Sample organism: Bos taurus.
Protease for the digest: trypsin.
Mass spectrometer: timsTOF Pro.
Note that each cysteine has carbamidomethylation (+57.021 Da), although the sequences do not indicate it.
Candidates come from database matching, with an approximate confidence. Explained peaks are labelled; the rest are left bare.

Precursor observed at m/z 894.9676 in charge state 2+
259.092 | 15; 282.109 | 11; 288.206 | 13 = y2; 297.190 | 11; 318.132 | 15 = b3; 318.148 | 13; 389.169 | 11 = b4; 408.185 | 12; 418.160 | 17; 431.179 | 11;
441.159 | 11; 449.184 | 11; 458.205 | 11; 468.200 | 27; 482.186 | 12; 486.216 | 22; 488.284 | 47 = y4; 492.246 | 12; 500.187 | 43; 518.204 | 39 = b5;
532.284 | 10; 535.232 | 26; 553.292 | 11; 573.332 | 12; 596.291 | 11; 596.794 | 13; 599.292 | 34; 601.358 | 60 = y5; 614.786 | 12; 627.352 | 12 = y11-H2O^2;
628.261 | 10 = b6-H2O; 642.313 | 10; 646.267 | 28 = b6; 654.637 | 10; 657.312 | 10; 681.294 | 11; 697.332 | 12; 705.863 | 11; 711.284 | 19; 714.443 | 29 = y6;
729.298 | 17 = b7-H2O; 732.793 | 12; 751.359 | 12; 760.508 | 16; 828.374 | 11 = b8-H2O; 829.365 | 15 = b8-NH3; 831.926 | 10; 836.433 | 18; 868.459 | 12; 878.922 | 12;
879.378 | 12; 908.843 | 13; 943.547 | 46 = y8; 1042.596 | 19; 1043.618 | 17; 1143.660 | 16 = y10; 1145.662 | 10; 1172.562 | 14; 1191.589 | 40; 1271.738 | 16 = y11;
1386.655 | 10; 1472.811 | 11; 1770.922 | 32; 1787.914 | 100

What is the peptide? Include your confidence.
TSEAEQTVTQILAELR
ID confidence: 99%
Other candidates: n/a

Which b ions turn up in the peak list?
b3, b4, b5 and b6.